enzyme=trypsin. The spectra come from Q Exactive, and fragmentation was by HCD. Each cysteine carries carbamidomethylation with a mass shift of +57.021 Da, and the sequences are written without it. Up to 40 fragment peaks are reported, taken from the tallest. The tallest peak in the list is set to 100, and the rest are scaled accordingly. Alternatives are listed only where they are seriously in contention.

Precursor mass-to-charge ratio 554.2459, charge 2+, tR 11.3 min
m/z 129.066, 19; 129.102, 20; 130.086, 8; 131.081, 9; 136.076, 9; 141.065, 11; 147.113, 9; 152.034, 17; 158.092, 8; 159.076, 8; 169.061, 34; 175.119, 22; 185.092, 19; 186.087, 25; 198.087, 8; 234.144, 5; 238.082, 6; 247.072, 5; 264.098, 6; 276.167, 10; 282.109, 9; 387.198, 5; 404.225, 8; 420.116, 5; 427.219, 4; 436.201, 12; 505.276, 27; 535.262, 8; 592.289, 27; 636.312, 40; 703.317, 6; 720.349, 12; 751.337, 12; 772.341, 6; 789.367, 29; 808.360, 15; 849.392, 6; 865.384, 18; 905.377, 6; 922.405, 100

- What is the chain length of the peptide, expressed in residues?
  11 amino acid residues.

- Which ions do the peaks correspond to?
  {"175.119": "y1 +R", "276.167": "y2 +T", "404.225": "y3 +Q", "505.276": "y4 +T", "636.312": "y5 +M", "751.337": "y6 +D", "808.360": "y7 +G", "865.384": "y8 +G", "922.405": "y9 +G", "186.087": "b2 +GQ", "387.198": "y3-NH3", "905.377": "y9-NH3", "169.061": "b2-NH3", "158.092": "a2"}

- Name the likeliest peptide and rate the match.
  GQGGGDMTQTR
Est. probability: 0.99